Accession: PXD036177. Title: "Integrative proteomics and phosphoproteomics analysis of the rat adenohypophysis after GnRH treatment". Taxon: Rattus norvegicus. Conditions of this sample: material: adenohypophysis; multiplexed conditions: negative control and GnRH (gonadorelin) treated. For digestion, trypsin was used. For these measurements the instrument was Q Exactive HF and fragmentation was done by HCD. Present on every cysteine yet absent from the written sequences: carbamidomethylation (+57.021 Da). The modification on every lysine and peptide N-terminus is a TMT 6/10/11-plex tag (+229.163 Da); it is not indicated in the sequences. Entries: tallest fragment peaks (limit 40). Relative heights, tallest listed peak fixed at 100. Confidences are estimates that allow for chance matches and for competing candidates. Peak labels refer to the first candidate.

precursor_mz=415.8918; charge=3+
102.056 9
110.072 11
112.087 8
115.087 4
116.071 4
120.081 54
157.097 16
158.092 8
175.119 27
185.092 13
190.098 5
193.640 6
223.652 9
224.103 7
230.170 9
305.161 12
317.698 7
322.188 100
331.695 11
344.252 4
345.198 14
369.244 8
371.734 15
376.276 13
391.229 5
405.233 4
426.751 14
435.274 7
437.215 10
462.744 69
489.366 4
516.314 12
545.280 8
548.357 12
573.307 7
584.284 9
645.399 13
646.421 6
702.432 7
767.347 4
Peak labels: 175.119: y1, 322.188: y2, 437.215: y3, 584.284: y4, 193.640: b1++, 331.695: b3++, 405.233: b4++, 462.744: b5++, 158.092: y1-NH3, 305.161: y2-NH3, 516.314: b2-NH3, 102.056: immonium E, 112.087: immonium R-NH3, 120.081: immonium F, 230.170: intact tag
Putative peptide: RFEFDFR
Estimated confidence: very high
Chemical formula: C56[13C]4H85N14[15N]O14; Monoisotopic mass: 1244.6505 Da; Cleavages seen: 5 of 6; Protein match: GRB10 interacting GYF protein 2 (Gigyf2, A0A096MKC0); Location: 255-261; Measured neutral mass: 1244.654 Da; Order not shown by the fragments: F2-E3